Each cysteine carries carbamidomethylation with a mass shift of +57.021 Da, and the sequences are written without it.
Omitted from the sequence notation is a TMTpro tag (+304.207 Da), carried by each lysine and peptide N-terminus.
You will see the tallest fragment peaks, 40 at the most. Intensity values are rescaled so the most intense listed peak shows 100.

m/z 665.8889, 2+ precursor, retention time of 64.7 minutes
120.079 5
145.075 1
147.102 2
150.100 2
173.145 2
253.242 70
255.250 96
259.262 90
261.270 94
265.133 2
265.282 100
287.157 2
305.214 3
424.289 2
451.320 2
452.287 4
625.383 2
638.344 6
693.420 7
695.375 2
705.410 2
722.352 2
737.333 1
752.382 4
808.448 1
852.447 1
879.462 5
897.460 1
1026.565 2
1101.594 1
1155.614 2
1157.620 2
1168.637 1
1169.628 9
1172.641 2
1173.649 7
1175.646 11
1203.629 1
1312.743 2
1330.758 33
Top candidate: FADGGQK (0.90)
Mods: only the fixed ones | Monoisotopic mass: 1329.7538 Da | Share of listed intensity explained: 12% | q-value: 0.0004 | Observed mass: 1329.763 Da
Interpreted peaks:
- immonium F, 120.079
- intact tag, 305.214
- a1, 424.289
- y1, 451.320
- b1, 452.287
- b3, 638.344
- y4, 693.420
- b4, 695.375
- b5, 752.382
- y5, 808.448
- prec, 1330.758

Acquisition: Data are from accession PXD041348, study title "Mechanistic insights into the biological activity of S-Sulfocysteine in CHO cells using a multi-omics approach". Material from Cricetulus griseus was analysed. Sample details: run type: fraction series; strain: CHO-K1 GS; material: cells; extract: tryptic peptides, high pH reversed-phase fraction; fraction: fraction 3. Cleaved with trypsin. The mass spectrometer was timsTOF Pro.